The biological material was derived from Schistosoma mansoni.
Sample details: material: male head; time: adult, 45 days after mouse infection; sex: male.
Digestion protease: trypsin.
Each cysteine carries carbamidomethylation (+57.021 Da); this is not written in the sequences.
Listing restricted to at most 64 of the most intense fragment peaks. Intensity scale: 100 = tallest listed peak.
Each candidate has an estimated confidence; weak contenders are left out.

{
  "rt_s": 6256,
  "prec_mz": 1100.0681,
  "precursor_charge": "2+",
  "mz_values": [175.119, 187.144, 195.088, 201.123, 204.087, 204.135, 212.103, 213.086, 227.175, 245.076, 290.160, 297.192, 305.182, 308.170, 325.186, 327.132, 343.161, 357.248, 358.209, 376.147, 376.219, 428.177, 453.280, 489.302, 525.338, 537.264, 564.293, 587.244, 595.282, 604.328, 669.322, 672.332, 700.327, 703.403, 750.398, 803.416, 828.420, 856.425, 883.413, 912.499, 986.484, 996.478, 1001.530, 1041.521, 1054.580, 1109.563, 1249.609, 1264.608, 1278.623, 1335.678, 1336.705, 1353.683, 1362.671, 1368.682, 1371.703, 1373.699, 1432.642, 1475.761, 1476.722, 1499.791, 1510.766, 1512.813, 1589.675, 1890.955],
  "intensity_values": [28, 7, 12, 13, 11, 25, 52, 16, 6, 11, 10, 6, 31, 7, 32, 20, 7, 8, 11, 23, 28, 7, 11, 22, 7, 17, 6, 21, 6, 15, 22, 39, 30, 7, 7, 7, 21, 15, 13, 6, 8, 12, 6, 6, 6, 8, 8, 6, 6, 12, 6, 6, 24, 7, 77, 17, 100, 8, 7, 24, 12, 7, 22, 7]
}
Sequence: YPDPNIKPNDTIQVDIATGK, very high, 99%
Modifications: none
Chemical formula: C97H155N25O33
Theoretical neutral mass: 2198.1219 Da
Backbone bonds with an ion: 11 of 19
Precursor neutral mass: 2198.122 Da
Residues the ladder does not order: Y1-D3, P4-N5, P8-I12, G19-K20
Peak annotations: y2 204.135, y3 305.182, int. PNI 325.186, int. DPN 327.132, int. QVD 343.161, y4-H2O 358.209, b3 376.147, y4 376.219, int. PNDT 428.177, int. PNIK 453.280, y5 489.302, int. PDPNI 537.264, b5 587.244, y6 604.328, int. PNDTIQ 669.322, a6 672.332, b6 700.327, y7 703.403, y14++ 750.398, b7 828.420, y17++ 912.499, y13-H2O 1353.683, b12 1368.682, y13 1371.703, y14 1499.791